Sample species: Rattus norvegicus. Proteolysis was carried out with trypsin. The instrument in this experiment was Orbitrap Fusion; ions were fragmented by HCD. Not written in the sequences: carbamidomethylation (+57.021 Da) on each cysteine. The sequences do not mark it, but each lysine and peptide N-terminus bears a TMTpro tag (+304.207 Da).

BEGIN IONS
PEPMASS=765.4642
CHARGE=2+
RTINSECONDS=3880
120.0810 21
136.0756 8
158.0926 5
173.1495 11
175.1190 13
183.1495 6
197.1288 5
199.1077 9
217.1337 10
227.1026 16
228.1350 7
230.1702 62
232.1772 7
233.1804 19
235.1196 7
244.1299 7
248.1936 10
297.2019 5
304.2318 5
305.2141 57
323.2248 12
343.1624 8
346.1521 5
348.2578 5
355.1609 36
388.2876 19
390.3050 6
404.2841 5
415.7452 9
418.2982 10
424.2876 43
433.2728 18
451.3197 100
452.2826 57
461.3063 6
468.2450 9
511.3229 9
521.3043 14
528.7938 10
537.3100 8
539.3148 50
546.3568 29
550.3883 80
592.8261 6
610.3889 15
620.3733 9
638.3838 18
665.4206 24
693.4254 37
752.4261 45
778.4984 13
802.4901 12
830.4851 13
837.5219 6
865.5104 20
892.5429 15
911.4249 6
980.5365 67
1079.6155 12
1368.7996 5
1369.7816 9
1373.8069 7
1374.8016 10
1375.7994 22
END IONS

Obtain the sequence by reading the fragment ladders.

The precursor, m/z 765.4642 with charge state 2+, has neutral mass 1528.914 Da.

Stepping through the y ions from the C-terminus, beginning from water plus a proton (19.018):
y1 451.3197: +432.3019 = K(+304.21)
y2 550.3883: +99.0686 = V
y3 665.4206: +115.0323 = D
y4 778.4984: +113.0778 = L/I
y5 892.5429: +114.0445 = N
Step from the final y ion to the whole peptide (MH+): 637.38 = residues not identified by this step

b series, read from the N-terminus, starting from a proton (1.007):
b1 452.2826: +451.2753 = F with the terminal +304.21
b2 539.3148: +87.0322 = S
b3 638.3838: +99.0690 = V
b4 752.4261: +114.0423 = N
b5 865.5104: +113.0843 = L/I
b6 980.5365: +115.0261 = D
b7 1079.6155: +99.0790 = V
The whole peptide (MH+ - H2O) lies 432.30 above the last b ion, matching K(+304.21)

The peptide matched here is FSVNLDVK; its mass is calculated as 1528.911 Da. Telling L from I takes more than these masses.

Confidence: secure, 99%
Explained peaks: 451.3197 = y1, 550.3883 = y2, 665.4206 = y3, 778.4984 = y4, 892.5429 = y5, 452.2826 = b1, 539.3148 = b2, 638.3838 = b3, 752.4261 = b4, 865.5104 = b5, 980.5365 = b6, 1079.6155 = b7, 521.3043 = b2-H2O, 620.3733 = b3-H2O, 424.2876 = a1, 511.3229 = a2, 610.3889 = a3, 228.1350 = internal NL, 343.1624 = internal NLD, 120.0810 = immonium F, 305.2141 = intact tag